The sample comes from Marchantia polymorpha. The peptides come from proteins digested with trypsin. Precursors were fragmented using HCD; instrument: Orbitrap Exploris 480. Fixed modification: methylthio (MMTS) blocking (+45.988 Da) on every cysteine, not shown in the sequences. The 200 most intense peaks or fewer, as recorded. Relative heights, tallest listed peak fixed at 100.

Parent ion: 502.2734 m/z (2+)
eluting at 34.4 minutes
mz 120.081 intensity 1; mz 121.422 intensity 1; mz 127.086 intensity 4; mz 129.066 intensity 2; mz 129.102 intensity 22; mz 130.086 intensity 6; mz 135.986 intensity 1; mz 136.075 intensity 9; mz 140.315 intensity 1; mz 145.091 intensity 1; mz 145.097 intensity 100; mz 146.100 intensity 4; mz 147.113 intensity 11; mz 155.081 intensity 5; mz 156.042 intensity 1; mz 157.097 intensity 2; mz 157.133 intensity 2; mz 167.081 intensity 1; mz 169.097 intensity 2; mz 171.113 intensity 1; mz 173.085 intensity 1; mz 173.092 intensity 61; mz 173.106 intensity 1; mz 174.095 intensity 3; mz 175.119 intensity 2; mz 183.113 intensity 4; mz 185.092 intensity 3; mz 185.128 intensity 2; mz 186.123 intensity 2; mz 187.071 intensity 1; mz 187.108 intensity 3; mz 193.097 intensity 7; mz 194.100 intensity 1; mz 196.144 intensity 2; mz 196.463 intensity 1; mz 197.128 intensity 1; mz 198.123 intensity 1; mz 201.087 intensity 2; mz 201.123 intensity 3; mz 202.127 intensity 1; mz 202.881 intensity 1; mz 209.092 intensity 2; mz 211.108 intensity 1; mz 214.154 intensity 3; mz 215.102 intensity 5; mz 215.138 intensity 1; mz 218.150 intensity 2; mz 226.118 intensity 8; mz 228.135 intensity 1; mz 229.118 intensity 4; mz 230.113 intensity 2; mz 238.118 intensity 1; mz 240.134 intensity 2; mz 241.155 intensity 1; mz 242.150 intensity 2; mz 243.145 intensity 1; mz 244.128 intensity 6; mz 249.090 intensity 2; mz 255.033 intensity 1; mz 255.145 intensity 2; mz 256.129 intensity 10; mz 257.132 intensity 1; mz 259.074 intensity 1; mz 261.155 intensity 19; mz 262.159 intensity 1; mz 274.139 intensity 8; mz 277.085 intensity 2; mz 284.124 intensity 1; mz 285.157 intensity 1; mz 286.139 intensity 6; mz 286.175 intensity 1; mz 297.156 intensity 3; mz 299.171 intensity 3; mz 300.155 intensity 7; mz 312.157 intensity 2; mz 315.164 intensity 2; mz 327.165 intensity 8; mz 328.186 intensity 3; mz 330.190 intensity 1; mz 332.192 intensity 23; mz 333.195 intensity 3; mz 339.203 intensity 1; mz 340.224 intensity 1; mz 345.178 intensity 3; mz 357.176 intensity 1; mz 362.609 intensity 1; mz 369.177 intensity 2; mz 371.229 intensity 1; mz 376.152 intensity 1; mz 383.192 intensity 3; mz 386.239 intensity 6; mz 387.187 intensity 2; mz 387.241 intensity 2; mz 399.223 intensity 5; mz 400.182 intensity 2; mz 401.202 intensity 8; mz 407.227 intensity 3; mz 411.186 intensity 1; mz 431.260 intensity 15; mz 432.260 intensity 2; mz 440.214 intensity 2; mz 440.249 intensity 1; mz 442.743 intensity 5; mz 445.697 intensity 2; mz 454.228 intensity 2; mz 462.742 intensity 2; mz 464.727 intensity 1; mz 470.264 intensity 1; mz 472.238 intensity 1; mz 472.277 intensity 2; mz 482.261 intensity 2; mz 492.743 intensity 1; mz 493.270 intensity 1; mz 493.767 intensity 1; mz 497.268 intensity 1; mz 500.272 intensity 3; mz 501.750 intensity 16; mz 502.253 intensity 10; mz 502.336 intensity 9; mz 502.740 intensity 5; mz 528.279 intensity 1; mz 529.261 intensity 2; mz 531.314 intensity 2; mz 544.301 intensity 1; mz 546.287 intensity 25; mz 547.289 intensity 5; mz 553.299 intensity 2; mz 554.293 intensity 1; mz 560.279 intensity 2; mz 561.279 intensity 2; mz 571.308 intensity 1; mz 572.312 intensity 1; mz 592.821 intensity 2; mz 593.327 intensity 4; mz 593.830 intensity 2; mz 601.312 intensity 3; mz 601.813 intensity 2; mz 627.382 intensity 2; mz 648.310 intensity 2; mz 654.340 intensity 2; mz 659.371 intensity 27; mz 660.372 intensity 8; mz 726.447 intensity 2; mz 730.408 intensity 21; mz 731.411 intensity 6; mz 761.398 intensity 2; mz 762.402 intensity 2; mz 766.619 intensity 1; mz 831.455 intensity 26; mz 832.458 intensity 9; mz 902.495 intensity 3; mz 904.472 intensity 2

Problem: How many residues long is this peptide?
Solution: A total of 10 residues.

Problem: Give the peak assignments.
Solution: {"147.113": "y_1", "261.155": "y_2", "332.192": "y_3", "431.260": "y_4", "546.287": "y_5", "659.371": "y_6", "330.190": "y_6²⁺", "730.408": "y_7", "831.455": "y_8", "902.495": "y_9", "173.092": "b_2", "274.139": "b_3", "345.178": "b_4", "129.102": "y_1-H2O", "130.086": "y_1-NH3", "243.145": "y_2-H2O", "244.128": "y_2-NH3", "315.164": "y_3-NH3", "528.279": "y_5-H2O", "529.261": "y_5-NH3", "407.227": "y_8-H2O²⁺", "442.743": "y_9-H2O²⁺", "155.081": "b_2-H2O", "256.129": "b_3-H2O", "327.165": "b_4-H2O", "440.249": "b_5-H2O", "654.340": "b_7-H2O", "145.097": "a_2", "493.270": "p-H2O²⁺", "157.133": "internal AI-CO", "171.113": "internal VA", "185.128": "internal AI", "187.108": "internal DV-CO", "201.123": "internal ID-CO", "215.102": "internal DV", "229.118": "internal ID", "285.157": "internal VAN", "286.139": "internal DVA", "286.175": "internal TAI", "300.155": "internal AID", "328.186": "internal IDV", "399.223": "internal AIDV", "400.182": "internal DVAN", "401.202": "internal TAID", "146.100": "a_2 M+1", "174.095": "b_2 M+1", "202.127": "internal ID-CO M+1", "257.132": "b_3-H2O M+1", "262.159": "y_2 M+1", "333.195": "y_3 M+1", "432.260": "y_4 M+1", "493.767": "p-H2O²⁺ M+1", "547.289": "y_5 M+1", "660.372": "y_6 M+1", "731.411": "y_7 M+1", "832.458": "y_8 M+1"}

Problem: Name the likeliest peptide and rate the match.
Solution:
#1 TATAIDVANK: very strong

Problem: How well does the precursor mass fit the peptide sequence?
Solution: Theory gives m/z 502.2746; the error is then -2.3 ppm.

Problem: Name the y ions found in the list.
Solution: y1, y2, y3, y4, y5, y6, y7, y8 and y9.

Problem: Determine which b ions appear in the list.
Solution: b2, b3 and b4.

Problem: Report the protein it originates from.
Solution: Nodulin-like domain-containing protein (Mp_6g00260, A0AAF6BLZ9), residues 303 to 312 (shared; other genes: 1).